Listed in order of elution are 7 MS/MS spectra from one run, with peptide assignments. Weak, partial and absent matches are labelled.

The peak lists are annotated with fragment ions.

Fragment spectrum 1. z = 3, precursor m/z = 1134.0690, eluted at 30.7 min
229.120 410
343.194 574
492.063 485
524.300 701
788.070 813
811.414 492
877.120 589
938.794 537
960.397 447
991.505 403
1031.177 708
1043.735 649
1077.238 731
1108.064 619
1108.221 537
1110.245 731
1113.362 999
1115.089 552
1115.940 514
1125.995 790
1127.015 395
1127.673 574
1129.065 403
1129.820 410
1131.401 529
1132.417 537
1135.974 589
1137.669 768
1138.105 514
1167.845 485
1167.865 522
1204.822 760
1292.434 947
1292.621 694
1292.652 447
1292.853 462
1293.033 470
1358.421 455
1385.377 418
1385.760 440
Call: not identified

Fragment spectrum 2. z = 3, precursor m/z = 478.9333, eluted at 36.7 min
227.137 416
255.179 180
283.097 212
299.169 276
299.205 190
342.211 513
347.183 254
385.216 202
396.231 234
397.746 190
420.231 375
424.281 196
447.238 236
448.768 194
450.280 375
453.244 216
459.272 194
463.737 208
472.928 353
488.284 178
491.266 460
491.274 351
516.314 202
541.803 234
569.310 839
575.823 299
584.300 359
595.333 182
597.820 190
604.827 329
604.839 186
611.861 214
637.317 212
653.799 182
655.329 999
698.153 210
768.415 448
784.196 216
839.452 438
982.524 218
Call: no peptide assigned

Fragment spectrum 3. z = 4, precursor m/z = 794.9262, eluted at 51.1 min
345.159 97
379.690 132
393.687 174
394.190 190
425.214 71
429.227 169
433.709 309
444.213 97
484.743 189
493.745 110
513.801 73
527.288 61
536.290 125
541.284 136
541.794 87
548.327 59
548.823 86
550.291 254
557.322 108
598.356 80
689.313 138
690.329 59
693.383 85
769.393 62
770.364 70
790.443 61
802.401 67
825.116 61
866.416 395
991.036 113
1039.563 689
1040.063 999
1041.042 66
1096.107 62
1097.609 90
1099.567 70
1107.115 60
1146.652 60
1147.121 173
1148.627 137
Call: unassigned

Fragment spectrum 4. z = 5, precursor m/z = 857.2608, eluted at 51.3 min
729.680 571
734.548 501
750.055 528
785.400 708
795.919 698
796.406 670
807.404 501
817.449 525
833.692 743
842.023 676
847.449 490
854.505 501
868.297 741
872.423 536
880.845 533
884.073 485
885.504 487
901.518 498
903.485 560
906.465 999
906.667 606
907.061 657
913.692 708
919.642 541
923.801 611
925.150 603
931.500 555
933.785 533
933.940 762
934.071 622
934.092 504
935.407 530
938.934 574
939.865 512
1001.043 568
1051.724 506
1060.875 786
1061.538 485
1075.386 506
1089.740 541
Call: no peptide assigned

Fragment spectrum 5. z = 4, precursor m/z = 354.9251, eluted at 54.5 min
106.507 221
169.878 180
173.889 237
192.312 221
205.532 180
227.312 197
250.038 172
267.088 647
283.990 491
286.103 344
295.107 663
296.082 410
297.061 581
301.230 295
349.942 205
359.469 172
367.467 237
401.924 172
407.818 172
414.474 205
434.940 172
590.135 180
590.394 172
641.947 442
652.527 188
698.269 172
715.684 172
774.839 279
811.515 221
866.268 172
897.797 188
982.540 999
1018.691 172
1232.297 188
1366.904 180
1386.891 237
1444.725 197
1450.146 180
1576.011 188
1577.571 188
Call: unidentified

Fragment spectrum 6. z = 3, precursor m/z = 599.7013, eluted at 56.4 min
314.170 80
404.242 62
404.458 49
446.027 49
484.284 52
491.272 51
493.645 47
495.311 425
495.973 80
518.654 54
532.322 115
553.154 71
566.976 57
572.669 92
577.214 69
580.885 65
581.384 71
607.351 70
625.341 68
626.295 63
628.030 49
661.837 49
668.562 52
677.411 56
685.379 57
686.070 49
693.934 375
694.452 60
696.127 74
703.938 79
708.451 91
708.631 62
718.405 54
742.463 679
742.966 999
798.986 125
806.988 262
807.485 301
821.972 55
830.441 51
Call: no peptide assigned

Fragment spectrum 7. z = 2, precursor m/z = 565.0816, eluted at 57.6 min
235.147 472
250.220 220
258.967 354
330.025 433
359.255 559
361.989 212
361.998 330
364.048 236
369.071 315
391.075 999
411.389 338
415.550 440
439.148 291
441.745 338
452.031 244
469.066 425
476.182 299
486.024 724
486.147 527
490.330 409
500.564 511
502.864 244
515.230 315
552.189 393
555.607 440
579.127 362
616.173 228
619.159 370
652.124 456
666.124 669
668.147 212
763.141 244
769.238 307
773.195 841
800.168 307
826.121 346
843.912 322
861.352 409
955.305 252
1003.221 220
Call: not identified

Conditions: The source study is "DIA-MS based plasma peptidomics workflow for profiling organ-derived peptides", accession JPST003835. Sample organism: Mus musculus. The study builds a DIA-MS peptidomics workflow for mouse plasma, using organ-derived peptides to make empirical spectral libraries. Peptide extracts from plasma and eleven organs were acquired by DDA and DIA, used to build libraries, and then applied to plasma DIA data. The sample: material: cerebellum; extract: endogenous peptide extract. The spectra come from peptides that were not subjected to protease digestion. The instrument in this experiment was timsTOF HT.